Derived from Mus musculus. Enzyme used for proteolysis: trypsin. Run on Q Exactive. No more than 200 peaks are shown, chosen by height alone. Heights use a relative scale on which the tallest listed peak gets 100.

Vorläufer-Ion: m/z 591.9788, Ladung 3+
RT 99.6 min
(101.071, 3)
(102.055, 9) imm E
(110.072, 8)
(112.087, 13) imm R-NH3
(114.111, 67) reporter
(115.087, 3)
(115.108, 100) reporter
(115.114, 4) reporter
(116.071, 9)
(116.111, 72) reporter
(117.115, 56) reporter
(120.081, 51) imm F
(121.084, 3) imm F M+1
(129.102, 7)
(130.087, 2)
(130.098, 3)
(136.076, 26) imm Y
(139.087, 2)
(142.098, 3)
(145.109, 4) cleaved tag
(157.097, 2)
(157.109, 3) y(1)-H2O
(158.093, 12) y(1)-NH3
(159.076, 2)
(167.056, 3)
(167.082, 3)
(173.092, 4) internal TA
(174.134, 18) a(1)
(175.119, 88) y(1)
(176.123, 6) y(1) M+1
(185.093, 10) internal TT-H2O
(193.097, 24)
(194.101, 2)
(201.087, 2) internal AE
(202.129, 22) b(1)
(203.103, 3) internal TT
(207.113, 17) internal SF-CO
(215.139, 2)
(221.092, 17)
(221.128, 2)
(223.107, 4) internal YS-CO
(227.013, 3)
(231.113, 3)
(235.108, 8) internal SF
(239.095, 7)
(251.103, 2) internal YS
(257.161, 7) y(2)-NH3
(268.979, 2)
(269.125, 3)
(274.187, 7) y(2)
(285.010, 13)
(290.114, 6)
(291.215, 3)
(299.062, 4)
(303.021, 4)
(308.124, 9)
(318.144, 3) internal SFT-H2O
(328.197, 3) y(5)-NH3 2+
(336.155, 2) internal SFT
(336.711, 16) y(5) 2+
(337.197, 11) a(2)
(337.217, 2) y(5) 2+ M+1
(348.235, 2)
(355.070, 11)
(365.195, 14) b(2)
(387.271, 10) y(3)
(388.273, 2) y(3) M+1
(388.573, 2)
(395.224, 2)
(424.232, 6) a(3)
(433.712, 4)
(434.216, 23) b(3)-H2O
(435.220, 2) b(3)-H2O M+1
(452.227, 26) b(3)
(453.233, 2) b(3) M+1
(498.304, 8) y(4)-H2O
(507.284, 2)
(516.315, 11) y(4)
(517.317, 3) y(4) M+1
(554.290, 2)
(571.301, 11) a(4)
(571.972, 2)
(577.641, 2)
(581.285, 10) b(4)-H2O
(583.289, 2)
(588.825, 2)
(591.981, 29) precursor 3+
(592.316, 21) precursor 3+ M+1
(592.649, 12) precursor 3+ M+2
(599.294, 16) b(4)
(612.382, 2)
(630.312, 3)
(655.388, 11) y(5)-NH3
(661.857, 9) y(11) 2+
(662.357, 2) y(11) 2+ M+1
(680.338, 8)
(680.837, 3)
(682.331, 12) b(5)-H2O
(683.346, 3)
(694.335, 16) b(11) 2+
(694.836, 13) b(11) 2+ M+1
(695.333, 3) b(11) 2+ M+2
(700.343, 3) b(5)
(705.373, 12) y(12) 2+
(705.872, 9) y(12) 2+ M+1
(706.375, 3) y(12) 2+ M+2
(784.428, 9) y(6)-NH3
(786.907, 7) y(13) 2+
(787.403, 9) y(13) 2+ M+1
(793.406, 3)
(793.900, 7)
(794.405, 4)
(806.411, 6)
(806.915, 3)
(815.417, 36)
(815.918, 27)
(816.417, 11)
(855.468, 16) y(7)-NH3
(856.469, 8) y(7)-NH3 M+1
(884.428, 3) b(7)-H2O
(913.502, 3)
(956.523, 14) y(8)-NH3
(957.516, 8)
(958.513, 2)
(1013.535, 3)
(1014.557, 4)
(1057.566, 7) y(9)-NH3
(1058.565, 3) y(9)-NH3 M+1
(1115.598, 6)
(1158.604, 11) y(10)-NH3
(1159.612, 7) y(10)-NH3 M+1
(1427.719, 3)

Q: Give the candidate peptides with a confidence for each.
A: [iTRAQ4plex]-GYSFTTTAEREIVR
Posterior probability: 99%

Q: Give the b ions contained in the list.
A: b1, b2, b3, b4, b5 and b11.

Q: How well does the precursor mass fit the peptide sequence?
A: The error is -1.9 ppm, given a calculated m/z of 591.9799.

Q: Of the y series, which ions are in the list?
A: y1, y2, y3, y4, y5, y11, y12 and y13.

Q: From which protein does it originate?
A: Actin, cytoplasmic 2 (Actg1, P63260), residues 197 to 210; the same sequence is also encoded elsewhere (other genes: 1).